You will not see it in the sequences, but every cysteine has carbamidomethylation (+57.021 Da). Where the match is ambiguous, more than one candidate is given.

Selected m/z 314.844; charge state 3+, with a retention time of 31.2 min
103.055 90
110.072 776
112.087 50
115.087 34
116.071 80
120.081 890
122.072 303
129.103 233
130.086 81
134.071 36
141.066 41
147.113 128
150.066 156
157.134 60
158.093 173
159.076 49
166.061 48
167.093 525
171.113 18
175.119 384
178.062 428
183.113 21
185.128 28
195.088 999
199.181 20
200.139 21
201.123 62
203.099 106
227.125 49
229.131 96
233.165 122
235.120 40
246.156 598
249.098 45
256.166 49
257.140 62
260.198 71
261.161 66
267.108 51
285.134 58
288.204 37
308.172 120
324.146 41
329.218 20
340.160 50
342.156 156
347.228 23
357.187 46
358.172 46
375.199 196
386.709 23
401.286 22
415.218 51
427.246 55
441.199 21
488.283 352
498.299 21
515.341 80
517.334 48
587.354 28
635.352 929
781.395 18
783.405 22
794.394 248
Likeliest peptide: IGHFIEAR
How sure: 0.99
Mods: none | Calculated mass: 941.5083 Da | Intensity explained: 69% | Bonds covered: 7 of 7 | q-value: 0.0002 | Measured neutral mass: 941.510 Da | Residues the ladder does not order: none
Labelled peaks:
195.088	int(GH)
635.352	y5
120.081	F immonium
110.072	H immonium
246.156	y2
167.093	int(GH-CO)
175.119	y1
488.283	y4
375.199	y3
158.093	y1-NH3
342.156	int(GHF)
233.165	int(FI-CO)
308.172	b3
229.131	y2-NH3
261.161	int(FI)
257.140	int(HF-CO)
285.134	int(HF)
415.218	y7++
112.087	R-NH3 immonium
357.187	y3-H2O
358.172	y3-NH3
386.709	y6++
171.113	b2

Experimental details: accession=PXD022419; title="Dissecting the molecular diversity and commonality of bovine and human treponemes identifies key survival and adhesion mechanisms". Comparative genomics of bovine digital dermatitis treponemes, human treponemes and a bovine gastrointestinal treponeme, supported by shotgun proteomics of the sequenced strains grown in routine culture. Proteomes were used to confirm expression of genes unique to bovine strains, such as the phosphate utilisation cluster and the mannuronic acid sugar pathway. Conditions of this sample: organism: Treponema pedis; material: cell pellet. Digestion protease: trypsin. The data come from Q Exactive.